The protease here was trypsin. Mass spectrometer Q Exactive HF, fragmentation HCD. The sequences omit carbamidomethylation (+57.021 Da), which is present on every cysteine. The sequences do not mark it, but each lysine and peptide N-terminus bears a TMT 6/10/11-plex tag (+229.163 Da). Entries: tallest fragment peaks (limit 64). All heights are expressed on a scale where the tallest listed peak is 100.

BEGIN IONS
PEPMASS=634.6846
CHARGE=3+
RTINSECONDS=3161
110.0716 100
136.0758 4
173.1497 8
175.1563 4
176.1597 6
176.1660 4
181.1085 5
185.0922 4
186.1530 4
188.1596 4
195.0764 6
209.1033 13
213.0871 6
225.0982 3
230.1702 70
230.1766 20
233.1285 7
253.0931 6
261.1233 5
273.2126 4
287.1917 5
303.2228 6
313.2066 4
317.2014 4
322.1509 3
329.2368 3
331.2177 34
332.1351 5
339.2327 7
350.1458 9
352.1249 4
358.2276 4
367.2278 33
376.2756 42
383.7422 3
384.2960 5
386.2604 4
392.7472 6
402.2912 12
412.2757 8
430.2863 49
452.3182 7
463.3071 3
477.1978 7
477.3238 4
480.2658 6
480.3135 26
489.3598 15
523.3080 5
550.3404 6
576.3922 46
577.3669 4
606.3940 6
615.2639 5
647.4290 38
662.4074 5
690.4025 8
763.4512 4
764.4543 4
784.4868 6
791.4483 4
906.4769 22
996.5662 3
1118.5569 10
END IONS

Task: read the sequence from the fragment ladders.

At charge 3+, a precursor m/z of 634.6846 gives a neutral mass of 1901.032 Da.

We read the y series from the C-terminus, starting from water plus a proton (19.018):
y1 376.2756: +357.2578 = K(+229.16)
y2 489.3598: +113.0842 = L/I
y3 576.3922: +87.0324 = S
y4 647.4290: +71.0368 = A
y5 784.4868: +137.0578 = H
y7 996.5662: +212.0794 = a gap that may be D + P (this step gives no order)
How far from the last y ion to MH+? 905.47 = a stretch that the mass alone does not identify

Reading the b ions from the N-terminus, with a proton (1.007) as the start:
b1 331.2177: +330.2104 = T with the terminal +229.16
b2 430.2863: +99.0686 = V
b4 690.4025: +260.1162 = a gap that may be L/I + M(+15.99), or P + Y (this step gives no order)
b5 791.4483: +101.0458 = T
b6 906.4769: +115.0286 = D
b8 1118.5569: +212.0800 = a gap that may be D + P (this step gives no order)

These singly charged ions give only part of the sequence: TV<260.1162>TD<212.0800>HASLK. Read L as L or I.

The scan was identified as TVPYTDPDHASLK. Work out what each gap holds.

PY weighs 260.116, for the gap of 260.1162.
PD weighs 212.080, for the gap of 212.0800.
Peptide mass: 1901.030 Da (calculated).

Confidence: 99%
Fragment assignments:
110.0716	immonium H
136.0758	immonium Y
181.1085	internal HA-28
185.0922	internal DP-28
209.1033	internal HA
213.0871	internal DP
225.0982	internal DH-28
230.1702	tag ion
233.1285	internal PY-28
253.0931	internal DH
261.1233	internal PY
303.2228	a1
331.2177	b1
350.1458	internal PDH
376.2756	y1
383.7422	y5-18(2+)
392.7472	y5(2+)
402.2912	a2
412.2757	b2-18
430.2863	b2
477.1978	internal PYTD
489.3598	y2
576.3922	y3
647.4290	y4
662.4074	a4
690.4025	b4
763.4512	a5
784.4868	y5
791.4483	b5
906.4769	b6
996.5662	y7
1118.5569	b8